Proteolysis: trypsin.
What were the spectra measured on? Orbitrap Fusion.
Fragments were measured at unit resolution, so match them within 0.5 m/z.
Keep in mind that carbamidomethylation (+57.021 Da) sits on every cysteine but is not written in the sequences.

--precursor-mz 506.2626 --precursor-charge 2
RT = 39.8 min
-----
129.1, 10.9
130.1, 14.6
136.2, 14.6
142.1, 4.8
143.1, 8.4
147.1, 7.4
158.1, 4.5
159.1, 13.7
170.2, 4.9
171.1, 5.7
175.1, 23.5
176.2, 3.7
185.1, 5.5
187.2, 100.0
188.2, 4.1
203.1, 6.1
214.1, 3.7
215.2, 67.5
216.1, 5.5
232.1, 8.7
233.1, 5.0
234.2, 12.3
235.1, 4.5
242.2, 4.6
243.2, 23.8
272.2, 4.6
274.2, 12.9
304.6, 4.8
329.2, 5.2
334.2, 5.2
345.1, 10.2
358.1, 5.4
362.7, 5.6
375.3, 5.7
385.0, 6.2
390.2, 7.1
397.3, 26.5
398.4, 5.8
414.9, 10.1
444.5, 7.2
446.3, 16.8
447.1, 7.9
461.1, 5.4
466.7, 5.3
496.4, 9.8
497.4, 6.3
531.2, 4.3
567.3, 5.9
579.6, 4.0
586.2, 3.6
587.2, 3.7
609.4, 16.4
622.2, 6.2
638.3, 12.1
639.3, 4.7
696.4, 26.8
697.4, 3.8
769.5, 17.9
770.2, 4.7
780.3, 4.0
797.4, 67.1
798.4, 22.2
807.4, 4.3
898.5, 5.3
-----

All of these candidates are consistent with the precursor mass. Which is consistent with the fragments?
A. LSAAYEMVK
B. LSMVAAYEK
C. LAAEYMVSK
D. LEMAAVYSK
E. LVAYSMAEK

D, peptide LEMAAVYSK. A count of matched b and y ions gives 3 for A, 2 for B, 6 for C, 10 for D and 3 for E.

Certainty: 99%
Peak assignments:
  129.1 y1-H2O
  130.1 y1-NH3
  136.2 imm Y
  147.1 y1
  215.2 a2
  234.2 y2
  243.2 b2
  397.3 y3
  398.4 y3 iso1
  496.4 y4
  567.3 y5
  638.3 y6
  639.3 y6 iso1
  769.5 y7
  898.5 y8